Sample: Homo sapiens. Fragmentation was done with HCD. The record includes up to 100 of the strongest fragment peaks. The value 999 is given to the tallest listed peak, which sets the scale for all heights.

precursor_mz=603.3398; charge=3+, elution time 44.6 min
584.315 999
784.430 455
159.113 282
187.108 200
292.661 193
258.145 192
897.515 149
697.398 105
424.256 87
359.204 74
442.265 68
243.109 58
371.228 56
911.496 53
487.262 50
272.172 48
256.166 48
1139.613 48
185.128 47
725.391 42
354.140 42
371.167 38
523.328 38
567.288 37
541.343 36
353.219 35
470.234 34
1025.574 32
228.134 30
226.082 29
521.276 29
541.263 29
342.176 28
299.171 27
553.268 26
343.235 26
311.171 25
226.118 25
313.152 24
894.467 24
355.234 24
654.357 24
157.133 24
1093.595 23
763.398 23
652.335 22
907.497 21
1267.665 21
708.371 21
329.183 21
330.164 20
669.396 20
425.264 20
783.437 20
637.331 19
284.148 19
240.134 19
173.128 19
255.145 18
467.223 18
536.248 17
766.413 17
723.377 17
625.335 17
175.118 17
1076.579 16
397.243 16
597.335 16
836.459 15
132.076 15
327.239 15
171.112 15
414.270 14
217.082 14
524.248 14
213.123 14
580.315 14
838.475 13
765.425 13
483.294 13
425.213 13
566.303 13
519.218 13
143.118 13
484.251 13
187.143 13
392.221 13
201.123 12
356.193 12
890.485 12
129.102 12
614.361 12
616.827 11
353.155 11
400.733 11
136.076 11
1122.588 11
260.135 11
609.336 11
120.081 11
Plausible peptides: {"SVALAVQNQLSIPQSPR": "99%"}
Bonds covered: 15 of 16
Source protein: Serine/threonine-protein kinase 16 (STK16, O75716)
Residues: 244-260
Peak annotations:
int(VA-CO): 143.118
int(AL-CO): 157.133
a2: 159.113
int(VA): 171.112
int(LS-CO): 173.128
y1: 175.118
int(AL): 185.128
b2: 187.108
int(LS): 201.123
int(PQ): 226.118
int(VQ): 228.134
b3-H2O: 240.134
int(QN): 243.109
y2-NH3: 255.145
int(ALA): 256.166
b3: 258.145
y2: 272.172
y5-NH3^2: 284.148
y5^2: 292.661
int(AVQ): 299.171
int(QLS-H2O): 311.171
int(PQS): 313.152
int(QLS): 329.183
y3-NH3: 342.176
a4: 343.235
b4-H2O: 353.219
int(VALA): 355.234
int(NQL): 356.193
y3: 359.204
int(QNQ): 371.167
b4: 371.228
a5: 414.270
b5-H2O: 424.256
b5: 442.265
y4-NH3: 470.234
int(QNQL): 484.251
y4: 487.262
b6-H2O: 523.328
y5-H2O: 566.303
y5-NH3: 567.288
y5: 584.315
precursor-H2O^3: 597.335
y11-H2O^2: 625.335
b7: 669.396
y6: 697.398
b8-H2O: 765.425
b8-NH3: 766.413
b8: 783.437
y7: 784.430
b9-NH3: 894.467
y8: 897.515
b9: 911.496
y9: 1025.574
b11-H2O: 1093.595
y10-NH3: 1122.588
y10: 1139.613
y11: 1267.665